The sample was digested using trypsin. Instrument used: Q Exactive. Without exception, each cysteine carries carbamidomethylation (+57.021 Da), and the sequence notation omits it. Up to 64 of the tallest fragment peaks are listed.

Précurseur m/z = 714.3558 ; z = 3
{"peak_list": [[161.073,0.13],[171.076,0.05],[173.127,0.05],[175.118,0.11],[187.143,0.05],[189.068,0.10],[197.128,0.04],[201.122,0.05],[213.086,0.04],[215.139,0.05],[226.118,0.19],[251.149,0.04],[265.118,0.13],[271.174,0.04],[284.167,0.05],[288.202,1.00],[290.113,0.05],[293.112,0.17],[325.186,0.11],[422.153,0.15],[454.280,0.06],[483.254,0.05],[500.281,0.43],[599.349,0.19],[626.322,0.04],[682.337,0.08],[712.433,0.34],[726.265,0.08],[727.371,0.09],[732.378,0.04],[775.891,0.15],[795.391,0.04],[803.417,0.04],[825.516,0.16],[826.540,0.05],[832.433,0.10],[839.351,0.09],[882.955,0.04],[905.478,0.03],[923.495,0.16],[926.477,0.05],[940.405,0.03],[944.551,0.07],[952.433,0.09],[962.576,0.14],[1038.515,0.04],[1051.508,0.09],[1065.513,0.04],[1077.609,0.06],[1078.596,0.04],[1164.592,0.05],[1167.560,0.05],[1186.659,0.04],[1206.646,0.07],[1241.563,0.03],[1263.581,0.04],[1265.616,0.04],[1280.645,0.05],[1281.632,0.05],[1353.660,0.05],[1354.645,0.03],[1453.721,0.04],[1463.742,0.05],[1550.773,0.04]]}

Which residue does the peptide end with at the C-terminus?
Arginine, symbol R.

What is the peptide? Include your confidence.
{"GMTSTLSEQEDHILVPDLR": "99%"}

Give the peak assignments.
ion	m/z
y(2)	288.202
y(4)	500.281
y(6)	712.433
y(5)	599.349
y(7)	825.516
y(13)²⁺	775.891
y(8)	962.576
a(2)	161.073
y(1)	175.118
b(2)	189.068
y(14)²⁺	832.433
y(10)	1206.646
y(9)	1077.609
internal LS	201.122
internal TL	215.139
y(12)	1463.742
y(4)-NH3	483.254
y(16)²⁺	926.477
internal TL-CO	187.143
internal LS-CO	173.127
b(3)	290.113
y(15)²⁺	882.955
internal HI	251.149
internal PD	213.086
y(12)²⁺	732.378
y(2)-NH3	271.174
internal VP	197.128
y(13)	1550.773

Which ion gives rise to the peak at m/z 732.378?
m/z 732.378 = y(12)²⁺; the last 12 residues (EQEDHILVPDLR), charge 2+.

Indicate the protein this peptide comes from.
NAD(P)H oxidase (H2O2-forming) (MEDL_7909, A0A8S3QDP3), residues 416 to 434.

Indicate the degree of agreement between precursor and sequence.
That is an error of -0.7 ppm, since the calculated m/z is 714.3563.